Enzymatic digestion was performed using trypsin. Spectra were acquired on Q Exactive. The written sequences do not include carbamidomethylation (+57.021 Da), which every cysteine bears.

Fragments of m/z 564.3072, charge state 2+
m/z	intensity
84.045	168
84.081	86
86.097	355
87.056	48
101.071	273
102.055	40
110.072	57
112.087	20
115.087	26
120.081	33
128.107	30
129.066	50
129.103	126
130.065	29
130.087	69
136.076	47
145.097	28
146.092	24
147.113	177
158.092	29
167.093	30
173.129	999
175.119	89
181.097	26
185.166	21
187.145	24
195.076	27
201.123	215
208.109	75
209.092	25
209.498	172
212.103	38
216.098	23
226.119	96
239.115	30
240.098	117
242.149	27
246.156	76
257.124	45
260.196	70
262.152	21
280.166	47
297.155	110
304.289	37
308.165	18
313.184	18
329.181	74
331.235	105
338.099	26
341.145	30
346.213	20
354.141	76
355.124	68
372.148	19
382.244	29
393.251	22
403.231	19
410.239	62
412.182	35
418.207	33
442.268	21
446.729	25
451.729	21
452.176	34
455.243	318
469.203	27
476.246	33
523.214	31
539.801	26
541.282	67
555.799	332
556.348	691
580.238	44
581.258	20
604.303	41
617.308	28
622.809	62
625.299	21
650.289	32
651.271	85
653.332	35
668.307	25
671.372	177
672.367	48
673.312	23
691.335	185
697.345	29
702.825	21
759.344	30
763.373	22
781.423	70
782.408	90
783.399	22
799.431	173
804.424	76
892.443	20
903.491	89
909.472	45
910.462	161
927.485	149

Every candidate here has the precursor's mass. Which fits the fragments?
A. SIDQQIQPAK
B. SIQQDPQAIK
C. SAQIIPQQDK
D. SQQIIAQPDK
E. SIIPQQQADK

B, peptide SIQQDPQAIK. Matched ions (b and y): 5 for A, 9 for B, 1 for C, 3 for D and 3 for E.

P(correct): 99%
Peak identities: 84.045 -> Imm-Q-NH3; 84.081 -> Imm-K-NH3; 86.097 -> Imm-L/I; 101.071 -> Imm-Q; 129.103 -> y1-H2O; 130.087 -> y1-NH3; 147.113 -> y1; 173.129 -> a2; 201.123 -> b2; 226.119 -> internal-PQ; 242.149 -> internal-IQ; 257.124 -> internal-QQ; 260.196 -> y2; 297.155 -> internal-PQA; 313.184 -> internal-QAI; 329.181 -> b3; 331.235 -> y3; 341.145 -> internal-QDP; 372.148 -> internal-QQD; 410.239 -> internal-PQAI; 412.182 -> internal-DPQA; 442.268 -> y4-NH3; 455.243 -> y8-H2O++; 469.203 -> internal-QQDP; 555.799 -> precursor-NH3++; 556.348 -> y5; 671.372 -> y6; 781.423 -> y7-H2O; 782.408 -> y7-NH3; 799.431 -> y7; 909.472 -> y8-H2O; 910.462 -> y8-NH3; 927.485 -> y8